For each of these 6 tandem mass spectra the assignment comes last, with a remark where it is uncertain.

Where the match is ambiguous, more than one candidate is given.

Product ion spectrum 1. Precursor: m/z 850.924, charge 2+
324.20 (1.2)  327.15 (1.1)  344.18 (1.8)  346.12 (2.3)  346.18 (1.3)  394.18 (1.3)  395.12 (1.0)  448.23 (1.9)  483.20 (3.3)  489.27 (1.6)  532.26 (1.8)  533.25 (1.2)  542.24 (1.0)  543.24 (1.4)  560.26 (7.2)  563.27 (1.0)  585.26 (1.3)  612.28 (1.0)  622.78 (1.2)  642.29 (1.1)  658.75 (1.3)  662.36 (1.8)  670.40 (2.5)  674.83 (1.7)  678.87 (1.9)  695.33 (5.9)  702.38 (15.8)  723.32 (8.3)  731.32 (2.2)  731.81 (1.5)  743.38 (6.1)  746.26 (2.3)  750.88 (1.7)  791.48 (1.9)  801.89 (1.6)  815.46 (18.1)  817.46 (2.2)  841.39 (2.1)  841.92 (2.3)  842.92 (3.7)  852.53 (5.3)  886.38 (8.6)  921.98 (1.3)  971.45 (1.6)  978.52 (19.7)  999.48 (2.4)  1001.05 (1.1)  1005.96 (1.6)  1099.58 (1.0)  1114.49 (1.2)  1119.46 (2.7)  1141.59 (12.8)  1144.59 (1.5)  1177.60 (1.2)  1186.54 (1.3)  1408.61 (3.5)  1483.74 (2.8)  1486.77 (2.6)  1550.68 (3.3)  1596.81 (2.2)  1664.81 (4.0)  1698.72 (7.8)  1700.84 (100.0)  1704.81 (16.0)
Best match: SEEK[+86.0368]YYIDADLLR 90%
Calculated mass: 1699.8305 Da | Protein: Nuclear pore complex protein Nup54 (Nup54, Q8BTS4) | Residues: 452-464 | Protein's organism: Mus musculus | Order not shown by the fragments: S1-E3, A9-R13
Fragment annotation:
324.20 (1.2)[?]  327.15 (1.1)[?]  344.18 (1.8)[?]  346.12 (2.3)[b3+]  346.18 (1.3)[?]  394.18 (1.3)[?]  395.12 (1.0)[?]  448.23 (1.9)[?]  483.20 (3.3)[?]  489.27 (1.6)[?]  532.26 (1.8)[?]  533.25 (1.2)[?]  542.24 (1.0)[b4-H2O+]  543.24 (1.4)[?]  560.26 (7.2)[b4+]  563.27 (1.0)[?]  585.26 (1.3)[?]  612.28 (1.0)[?]  622.78 (1.2)[?]  642.29 (1.1)[?]  658.75 (1.3)[?]  662.36 (1.8)[?]  670.40 (2.5)[?]  674.83 (1.7)[?]  678.87 (1.9)[?]  695.33 (5.9)[a5+]  702.38 (15.8)[y6+]  723.32 (8.3)[b5+]  731.32 (2.2)[?]  731.81 (1.5)[?]  743.38 (6.1)[?]  746.26 (2.3)[?]  750.88 (1.7)[?]  791.48 (1.9)[?]  801.89 (1.6)[?]  815.46 (18.1)[y7+]  817.46 (2.2)[?]  841.39 (2.1)[?]  841.92 (2.3)[p-H2O++]  842.92 (3.7)[?]  852.53 (5.3)[?]  886.38 (8.6)[b6+]  921.98 (1.3)[?]  971.45 (1.6)[?]  978.52 (19.7)[y8+]  999.48 (2.4)[?]  1001.05 (1.1)[?]  1005.96 (1.6)[?]  1099.58 (1.0)[?]  1114.49 (1.2)[b8+]  1119.46 (2.7)[?]  1141.59 (12.8)[y9+]  1144.59 (1.5)[?]  1177.60 (1.2)[?]  1186.54 (1.3)[?]  1408.61 (3.5)[?]  1483.74 (2.8)[?]  1486.77 (2.6)[?]  1550.68 (3.3)[?]  1596.81 (2.2)[?]  1664.81 (4.0)[?]  1698.72 (7.8)[?]  1700.84 (100.0)[p+]  1704.81 (16.0)[?]

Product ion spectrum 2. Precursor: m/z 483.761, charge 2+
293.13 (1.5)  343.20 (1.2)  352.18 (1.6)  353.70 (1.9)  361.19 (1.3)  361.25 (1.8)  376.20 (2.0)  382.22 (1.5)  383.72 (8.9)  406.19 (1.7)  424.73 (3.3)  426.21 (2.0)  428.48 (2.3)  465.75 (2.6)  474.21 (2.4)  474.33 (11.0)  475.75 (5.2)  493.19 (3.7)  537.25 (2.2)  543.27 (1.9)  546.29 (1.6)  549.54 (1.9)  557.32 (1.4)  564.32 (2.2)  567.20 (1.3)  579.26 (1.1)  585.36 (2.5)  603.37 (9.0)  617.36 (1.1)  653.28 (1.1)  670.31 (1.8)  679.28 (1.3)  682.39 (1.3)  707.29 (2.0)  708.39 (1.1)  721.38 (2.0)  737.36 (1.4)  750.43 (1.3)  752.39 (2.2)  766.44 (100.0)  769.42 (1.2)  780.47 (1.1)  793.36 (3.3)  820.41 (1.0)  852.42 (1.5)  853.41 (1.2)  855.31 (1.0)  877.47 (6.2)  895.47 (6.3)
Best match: AEYEIK[+86.0368]K 85%; or AEYEIKK[+86.0368] 5%
The site of the modification is ambiguous.
Calculated mass: 965.5070 Da | Order not shown by the fragments: none
Fragment annotation under the best match:
293.13 (1.5)[?]  343.20 (1.2)[?]  352.18 (1.6)[?]  353.70 (1.9)[?]  361.19 (1.3)[?]  361.25 (1.8)[y2+]  376.20 (2.0)[?]  382.22 (1.5)[?]  383.72 (8.9)[y5++]  406.19 (1.7)[int YEI]  424.73 (3.3)[?]  426.21 (2.0)[?]  428.48 (2.3)[?]  465.75 (2.6)[?]  474.21 (2.4)[?]  474.33 (11.0)[y3+]  475.75 (5.2)[?]  493.19 (3.7)[b4+]  537.25 (2.2)[?]  543.27 (1.9)[?]  546.29 (1.6)[?]  549.54 (1.9)[?]  557.32 (1.4)[?]  564.32 (2.2)[?]  567.20 (1.3)[?]  579.26 (1.1)[?]  585.36 (2.5)[y4-H2O+]  603.37 (9.0)[y4+]  617.36 (1.1)[?]  653.28 (1.1)[?]  670.31 (1.8)[?]  679.28 (1.3)[?]  682.39 (1.3)[?]  707.29 (2.0)[?]  708.39 (1.1)[?]  721.38 (2.0)[?]  737.36 (1.4)[?]  750.43 (1.3)[?]  752.39 (2.2)[?]  766.44 (100.0)[y5+]  769.42 (1.2)[?]  780.47 (1.1)[?]  793.36 (3.3)[?]  820.41 (1.0)[b6+]  852.42 (1.5)[?]  853.41 (1.2)[?]  855.31 (1.0)[?]  877.47 (6.2)[y6-H2O+]  895.47 (6.3)[y6+]

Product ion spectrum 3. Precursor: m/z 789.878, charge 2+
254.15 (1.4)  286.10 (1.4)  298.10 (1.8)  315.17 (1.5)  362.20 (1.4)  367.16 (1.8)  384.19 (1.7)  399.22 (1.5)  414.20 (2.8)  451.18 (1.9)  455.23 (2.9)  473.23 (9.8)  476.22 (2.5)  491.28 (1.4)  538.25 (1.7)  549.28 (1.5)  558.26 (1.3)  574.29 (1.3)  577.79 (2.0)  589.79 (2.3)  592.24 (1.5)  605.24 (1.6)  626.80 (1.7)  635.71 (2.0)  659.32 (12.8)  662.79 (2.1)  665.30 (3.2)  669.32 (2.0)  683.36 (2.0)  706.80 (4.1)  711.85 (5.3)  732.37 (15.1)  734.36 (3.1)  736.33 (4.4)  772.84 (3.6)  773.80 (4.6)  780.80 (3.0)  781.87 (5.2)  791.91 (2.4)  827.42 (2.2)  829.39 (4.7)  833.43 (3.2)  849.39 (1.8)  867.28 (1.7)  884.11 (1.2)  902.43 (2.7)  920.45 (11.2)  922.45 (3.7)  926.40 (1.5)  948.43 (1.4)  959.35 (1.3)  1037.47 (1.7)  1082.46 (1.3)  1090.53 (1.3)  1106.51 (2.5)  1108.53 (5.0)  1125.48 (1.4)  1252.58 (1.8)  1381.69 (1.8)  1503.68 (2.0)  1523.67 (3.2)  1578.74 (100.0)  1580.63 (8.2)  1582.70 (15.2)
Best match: SANK[+72.0211]WSTPSGASWK 40%
Fragment annotation:
254.15 (1.4)[?]  286.10 (1.4)[?]  298.10 (1.8)[?]  315.17 (1.5)[?]  362.20 (1.4)[?]  367.16 (1.8)[?]  384.19 (1.7)[?]  399.22 (1.5)[?]  414.20 (2.8)[?]  451.18 (1.9)[?]  455.23 (2.9)[b4-H2O+]  473.23 (9.8)[b4+]  476.22 (2.5)[?]  491.28 (1.4)[?]  538.25 (1.7)[?]  549.28 (1.5)[?]  558.26 (1.3)[?]  574.29 (1.3)[?]  577.79 (2.0)[?]  589.79 (2.3)[?]  592.24 (1.5)[?]  605.24 (1.6)[?]  626.80 (1.7)[?]  635.71 (2.0)[?]  659.32 (12.8)[b5+]  662.79 (2.1)[?]  665.30 (3.2)[?]  669.32 (2.0)[?]  683.36 (2.0)[?]  706.80 (4.1)[?]  711.85 (5.3)[?]  732.37 (15.1)[y7+]  734.36 (3.1)[?]  736.33 (4.4)[?]  772.84 (3.6)[?]  773.80 (4.6)[?]  780.80 (3.0)[?]  781.87 (5.2)[?]  791.91 (2.4)[?]  827.42 (2.2)[?]  829.39 (4.7)[b7-H2O+]  833.43 (3.2)[y8+]  849.39 (1.8)[?]  867.28 (1.7)[?]  884.11 (1.2)[?]  902.43 (2.7)[y9-H2O+]  920.45 (11.2)[y9+]  922.45 (3.7)[?]  926.40 (1.5)[?]  948.43 (1.4)[?]  959.35 (1.3)[?]  1037.47 (1.7)[?]  1082.46 (1.3)[?]  1090.53 (1.3)[?]  1106.51 (2.5)[y10+]  1108.53 (5.0)[?]  1125.48 (1.4)[?]  1252.58 (1.8)[?]  1381.69 (1.8)[?]  1503.68 (2.0)[?]  1523.67 (3.2)[?]  1578.74 (100.0)[?]  1580.63 (8.2)[?]  1582.70 (15.2)[?]

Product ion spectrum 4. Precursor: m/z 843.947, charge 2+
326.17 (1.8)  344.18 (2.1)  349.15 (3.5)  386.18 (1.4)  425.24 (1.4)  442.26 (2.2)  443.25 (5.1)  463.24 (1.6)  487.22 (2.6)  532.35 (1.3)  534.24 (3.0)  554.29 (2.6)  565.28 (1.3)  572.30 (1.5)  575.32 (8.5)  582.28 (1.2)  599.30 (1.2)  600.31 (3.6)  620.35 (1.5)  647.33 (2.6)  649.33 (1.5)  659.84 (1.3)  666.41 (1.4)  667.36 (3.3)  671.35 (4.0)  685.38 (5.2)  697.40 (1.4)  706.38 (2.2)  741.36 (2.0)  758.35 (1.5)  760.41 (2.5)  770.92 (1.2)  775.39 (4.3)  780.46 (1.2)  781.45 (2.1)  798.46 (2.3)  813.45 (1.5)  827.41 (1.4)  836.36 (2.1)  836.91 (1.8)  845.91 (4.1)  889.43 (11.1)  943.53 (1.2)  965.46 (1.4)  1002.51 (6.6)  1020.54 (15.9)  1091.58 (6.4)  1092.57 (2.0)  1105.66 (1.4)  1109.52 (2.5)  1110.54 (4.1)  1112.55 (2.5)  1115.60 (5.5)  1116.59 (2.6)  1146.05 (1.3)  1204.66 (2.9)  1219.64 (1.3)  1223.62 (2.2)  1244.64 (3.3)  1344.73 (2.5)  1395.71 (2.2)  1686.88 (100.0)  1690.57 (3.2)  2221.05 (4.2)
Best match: EK[+86.0368]VELLNQLEEEK 85%
Calculated mass: 1685.8723 Da | Protein: CAP-Gly domain-containing linker protein 1 (Clip1, Q922J3) | Residues: 422-434 | Protein's organism: Mus musculus | Order not shown by the fragments: E1-K2, E12-K13
Fragment annotation:
326.17 (1.8)[b2-H2O+]  344.18 (2.1)[b2+]  349.15 (3.5)[?]  386.18 (1.4)[?]  425.24 (1.4)[b3-H2O+]  442.26 (2.2)[?]  443.25 (5.1)[b3+]  463.24 (1.6)[?]  487.22 (2.6)[?]  532.35 (1.3)[?]  534.24 (3.0)[y4+]  554.29 (2.6)[b4-H2O+]  565.28 (1.3)[?]  572.30 (1.5)[b4+]  575.32 (8.5)[?]  582.28 (1.2)[?]  599.30 (1.2)[?]  600.31 (3.6)[?]  620.35 (1.5)[?]  647.33 (2.6)[y5+]  649.33 (1.5)[?]  659.84 (1.3)[?]  666.41 (1.4)[?]  667.36 (3.3)[b5-H2O+]  671.35 (4.0)[?]  685.38 (5.2)[b5+]  697.40 (1.4)[?]  706.38 (2.2)[b11++]  741.36 (2.0)[?]  758.35 (1.5)[y6-NH3+]  760.41 (2.5)[?]  770.92 (1.2)[y12-NH3++]  775.39 (4.3)[y6+]  780.46 (1.2)[b6-H2O+]  781.45 (2.1)[?]  798.46 (2.3)[b6+]  813.45 (1.5)[?]  827.41 (1.4)[?]  836.36 (2.1)[?]  836.91 (1.8)[?]  845.91 (4.1)[?]  889.43 (11.1)[y7+]  943.53 (1.2)[?]  965.46 (1.4)[?]  1002.51 (6.6)[y8+]  1020.54 (15.9)[?]  1091.58 (6.4)[?]  1092.57 (2.0)[?]  1105.66 (1.4)[?]  1109.52 (2.5)[?]  1110.54 (4.1)[?]  1112.55 (2.5)[?]  1115.60 (5.5)[y9+]  1116.59 (2.6)[?]  1146.05 (1.3)[?]  1204.66 (2.9)[?]  1219.64 (1.3)[?]  1223.62 (2.2)[?]  1244.64 (3.3)[y10+]  1344.73 (2.5)[?]  1395.71 (2.2)[?]  1686.88 (100.0)[p+]  1690.57 (3.2)[?]  2221.05 (4.2)[?]

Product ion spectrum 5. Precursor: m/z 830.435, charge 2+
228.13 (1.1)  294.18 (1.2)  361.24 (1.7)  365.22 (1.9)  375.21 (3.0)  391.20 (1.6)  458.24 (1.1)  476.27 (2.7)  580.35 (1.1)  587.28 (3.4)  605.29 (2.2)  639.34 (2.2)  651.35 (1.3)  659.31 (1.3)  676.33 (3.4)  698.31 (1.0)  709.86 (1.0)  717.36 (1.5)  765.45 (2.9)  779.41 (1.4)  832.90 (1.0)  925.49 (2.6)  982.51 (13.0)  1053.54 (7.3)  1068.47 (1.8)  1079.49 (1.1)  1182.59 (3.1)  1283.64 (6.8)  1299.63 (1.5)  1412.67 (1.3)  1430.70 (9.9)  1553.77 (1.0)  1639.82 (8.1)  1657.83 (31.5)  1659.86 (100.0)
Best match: FKDIFQEIYDK[+86.0368]K 30%; or FKDIFQEIYDKK[+86.0368] 10%
The site of the modification is ambiguous.
Fragment annotation under the best match:
228.13 (1.1)[?]  294.18 (1.2)[?]  361.24 (1.7)[y2+]  365.22 (1.9)[?]  375.21 (3.0)[?]  391.20 (1.6)[b3+]  458.24 (1.1)[?]  476.27 (2.7)[y3+]  580.35 (1.1)[?]  587.28 (3.4)[?]  605.29 (2.2)[?]  639.34 (2.2)[y4+]  651.35 (1.3)[b5+]  659.31 (1.3)[?]  676.33 (3.4)[?]  698.31 (1.0)[?]  709.86 (1.0)[?]  717.36 (1.5)[?]  765.45 (2.9)[?]  779.41 (1.4)[b6+]  832.90 (1.0)[?]  925.49 (2.6)[?]  982.51 (13.0)[?]  1053.54 (7.3)[?]  1068.47 (1.8)[?]  1079.49 (1.1)[?]  1182.59 (3.1)[?]  1283.64 (6.8)[?]  1299.63 (1.5)[b10+]  1412.67 (1.3)[?]  1430.70 (9.9)[?]  1553.77 (1.0)[?]  1639.82 (8.1)[?]  1657.83 (31.5)[?]  1659.86 (100.0)[p+]

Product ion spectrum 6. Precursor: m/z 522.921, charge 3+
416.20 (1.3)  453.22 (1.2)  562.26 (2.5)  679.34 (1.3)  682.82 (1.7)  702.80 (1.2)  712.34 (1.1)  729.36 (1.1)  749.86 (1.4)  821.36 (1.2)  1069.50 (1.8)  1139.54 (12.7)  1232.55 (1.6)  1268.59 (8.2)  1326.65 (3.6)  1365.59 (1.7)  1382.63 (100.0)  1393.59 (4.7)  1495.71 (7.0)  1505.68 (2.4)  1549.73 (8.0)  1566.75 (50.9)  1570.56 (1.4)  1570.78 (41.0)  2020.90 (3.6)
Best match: AINEAYK[+86.0368]EDYHK 90%
Calculated mass: 1565.7362 Da | Order not shown by the fragments: A5-E8, D9-K12
Fragment annotation:
416.20 (1.3)[?]  453.22 (1.2)[?]  562.26 (2.5)[y4+]  679.34 (1.3)[?]  682.82 (1.7)[?]  702.80 (1.2)[?]  712.34 (1.1)[?]  729.36 (1.1)[?]  749.86 (1.4)[?]  821.36 (1.2)[?]  1069.50 (1.8)[?]  1139.54 (12.7)[y8+]  1232.55 (1.6)[?]  1268.59 (8.2)[y9+]  1326.65 (3.6)[?]  1365.59 (1.7)[y10-NH3+]  1382.63 (100.0)[y10+]  1393.59 (4.7)[?]  1495.71 (7.0)[y11+]  1505.68 (2.4)[?]  1549.73 (8.0)[?]  1566.75 (50.9)[p+]  1570.56 (1.4)[?]  1570.78 (41.0)[?]  2020.90 (3.6)[?]

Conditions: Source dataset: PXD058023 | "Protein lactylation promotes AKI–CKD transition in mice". Source organism: Mus musculus. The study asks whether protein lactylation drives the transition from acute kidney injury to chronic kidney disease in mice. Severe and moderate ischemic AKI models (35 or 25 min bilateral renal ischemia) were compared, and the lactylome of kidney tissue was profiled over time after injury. Peptides were generated by digestion with trypsin. These spectra were measured on timsTOF Pro. The peak lists were processed by MaxQuant, which moves fragments of known charge to their 1+ m/z.